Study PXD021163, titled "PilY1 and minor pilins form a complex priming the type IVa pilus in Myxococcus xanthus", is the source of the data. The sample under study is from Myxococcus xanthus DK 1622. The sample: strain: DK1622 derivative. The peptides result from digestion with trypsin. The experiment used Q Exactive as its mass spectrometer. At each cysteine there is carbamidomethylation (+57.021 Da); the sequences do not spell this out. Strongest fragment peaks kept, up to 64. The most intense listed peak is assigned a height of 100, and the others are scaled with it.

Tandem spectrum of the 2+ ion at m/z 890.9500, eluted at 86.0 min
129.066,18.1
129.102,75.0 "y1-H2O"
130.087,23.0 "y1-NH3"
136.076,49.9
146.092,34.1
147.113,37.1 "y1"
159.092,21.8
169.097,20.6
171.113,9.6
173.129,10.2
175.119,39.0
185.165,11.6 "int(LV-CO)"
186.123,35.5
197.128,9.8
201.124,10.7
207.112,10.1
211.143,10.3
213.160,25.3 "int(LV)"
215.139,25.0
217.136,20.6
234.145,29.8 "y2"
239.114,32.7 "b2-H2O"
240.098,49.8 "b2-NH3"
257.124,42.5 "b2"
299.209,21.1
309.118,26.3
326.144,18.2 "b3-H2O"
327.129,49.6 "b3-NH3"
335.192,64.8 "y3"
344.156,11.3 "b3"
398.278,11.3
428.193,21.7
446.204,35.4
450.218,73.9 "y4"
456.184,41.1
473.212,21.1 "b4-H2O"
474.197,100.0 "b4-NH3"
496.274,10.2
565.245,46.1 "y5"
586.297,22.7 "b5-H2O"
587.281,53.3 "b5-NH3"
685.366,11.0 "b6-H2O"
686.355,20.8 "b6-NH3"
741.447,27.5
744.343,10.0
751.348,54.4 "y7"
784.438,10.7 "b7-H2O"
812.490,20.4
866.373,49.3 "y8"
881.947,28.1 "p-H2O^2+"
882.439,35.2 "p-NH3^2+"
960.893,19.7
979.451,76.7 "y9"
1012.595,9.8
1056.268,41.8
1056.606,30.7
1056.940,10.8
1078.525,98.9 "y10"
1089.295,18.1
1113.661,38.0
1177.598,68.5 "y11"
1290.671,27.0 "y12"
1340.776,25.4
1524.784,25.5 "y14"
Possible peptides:
1. QQSFLVVLDSVDDTSK: very strong
Elemental formula: C77H125N19O29 | Share of listed intensity explained: 63% | Bond coverage: 13 of 15 | Protein's organism: Myxococcus xanthus | Measured neutral mass: 1779.885 Da | Residues whose order the peaks leave open: S10-V11